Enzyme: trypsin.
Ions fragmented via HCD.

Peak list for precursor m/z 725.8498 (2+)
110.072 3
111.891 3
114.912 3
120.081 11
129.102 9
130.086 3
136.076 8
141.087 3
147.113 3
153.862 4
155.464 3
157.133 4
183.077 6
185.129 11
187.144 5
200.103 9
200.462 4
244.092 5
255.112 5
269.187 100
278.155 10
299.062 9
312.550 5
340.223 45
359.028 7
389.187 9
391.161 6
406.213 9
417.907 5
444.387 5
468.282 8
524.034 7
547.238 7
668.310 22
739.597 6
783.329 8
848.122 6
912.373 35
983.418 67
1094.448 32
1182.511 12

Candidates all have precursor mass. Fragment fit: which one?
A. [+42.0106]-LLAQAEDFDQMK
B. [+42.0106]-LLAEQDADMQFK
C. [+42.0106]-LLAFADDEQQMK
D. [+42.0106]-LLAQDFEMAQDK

Option: A; peptide: [+42.0106]-LLAQAEDFDQMK. The number of matched b and y ions is 11 for A, 5 for B, 6 for C and 6 for D.

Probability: 0.99
Interpreted peaks:
- 147.11: y1+
- 278.16: y2+
- 406.21: y3+
- 668.31: y5+
- 783.33: y6+
- 912.37: y7+
- 983.42: y8+
- 1182.51: y10+
- 269.19: b2+
- 340.22: b3+
- 468.28: b4+
- 129.10: y1-H2O+
- 130.09: y1-NH3+
- 389.19: y3-NH3+
- 1094.45: y9-NH3+
- 547.24: y9-H2O++
- 157.13: int. LA-CO
- 185.13: int. LA
- 200.10: int. AQ
- 244.09: int. DQ
- 391.16: int. FDQ
- 120.08: imm(F)